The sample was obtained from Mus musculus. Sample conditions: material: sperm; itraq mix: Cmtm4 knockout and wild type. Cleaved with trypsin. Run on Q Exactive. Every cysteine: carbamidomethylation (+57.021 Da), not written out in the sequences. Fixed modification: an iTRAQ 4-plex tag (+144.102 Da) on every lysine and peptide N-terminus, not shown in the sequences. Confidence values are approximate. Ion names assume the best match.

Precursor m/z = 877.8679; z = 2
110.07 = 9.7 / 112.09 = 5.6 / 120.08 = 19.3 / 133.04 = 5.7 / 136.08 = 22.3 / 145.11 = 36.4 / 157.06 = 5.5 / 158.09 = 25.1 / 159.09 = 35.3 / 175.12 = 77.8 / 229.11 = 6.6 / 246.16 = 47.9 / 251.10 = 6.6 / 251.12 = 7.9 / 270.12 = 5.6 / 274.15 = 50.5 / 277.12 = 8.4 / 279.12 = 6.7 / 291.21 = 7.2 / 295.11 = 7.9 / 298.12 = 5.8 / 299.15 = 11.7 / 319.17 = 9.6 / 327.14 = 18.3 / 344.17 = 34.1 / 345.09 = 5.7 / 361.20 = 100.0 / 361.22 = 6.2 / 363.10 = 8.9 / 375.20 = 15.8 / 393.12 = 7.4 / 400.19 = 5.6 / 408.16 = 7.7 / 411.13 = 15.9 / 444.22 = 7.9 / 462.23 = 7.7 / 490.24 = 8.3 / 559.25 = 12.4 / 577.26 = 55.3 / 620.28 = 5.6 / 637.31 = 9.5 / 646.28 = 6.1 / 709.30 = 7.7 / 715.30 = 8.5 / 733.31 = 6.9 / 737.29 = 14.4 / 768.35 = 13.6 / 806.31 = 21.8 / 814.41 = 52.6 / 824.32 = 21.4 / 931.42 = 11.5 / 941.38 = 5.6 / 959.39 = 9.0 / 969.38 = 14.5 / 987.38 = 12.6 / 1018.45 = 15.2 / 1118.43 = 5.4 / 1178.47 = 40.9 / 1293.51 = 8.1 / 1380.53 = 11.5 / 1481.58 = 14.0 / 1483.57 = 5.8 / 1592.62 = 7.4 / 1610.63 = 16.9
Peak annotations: 175.12 is y1 +R, 361.20 is y2 +W, 490.24 is y3 +E, 637.31 is y4 +F, 768.35 is y5 +M, 931.42 is y6 +Y, 1018.45 is y7 +S, 1178.47 is y8 +C, 1293.51 is y9 +D, 1380.53 is y10 +S, 1481.58 is y11 +T, 274.15 is b1 +E, 375.20 is b2 +T, 462.23 is b3 +S, 577.26 is b4 +D, 737.29 is b5 +C, 824.32 is b6 +S, 987.38 is b7 +Y, 1118.43 is b8 +M, 158.09 is y1-NH3, 344.17 is y2-NH3, 620.28 is y4-NH3, 444.22 is b3-H2O, 559.25 is b4-H2O, 806.31 is b6-H2O, 969.38 is b7-H2O, 246.16 is a1, 709.30 is a5, 959.39 is a7, 251.10 is internal SY, 251.12 is internal MF-CO, 277.12 is internal FE, 279.12 is internal MF, 295.11 is internal YM, 345.09 is internal SDC-H2O, 363.10 is internal SDC, 393.12 is internal CSY-H2O, 408.16 is internal MFE, 411.13 is internal CSY, 112.09 is Imm-R-NH3, 120.08 is Imm-F, 133.04 is Imm-C(cam), 136.08 is Imm-Y, 159.09 is Imm-W, 145.11 is whole tag
Best hit: ETSDCSYMFEWR (confidence 99%)
Theoretical neutral mass: 1753.7198 Da
Precursor error: +0.8 ppm
Matched intensity: 81%
Cleavages seen: 11 of 11
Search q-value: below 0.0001
Protein match: Cation-independent mannose-6-phosphate receptor (Igf2r, Q07113)
Protein's organism: Mus musculus
Neutral mass: 1753.721 Da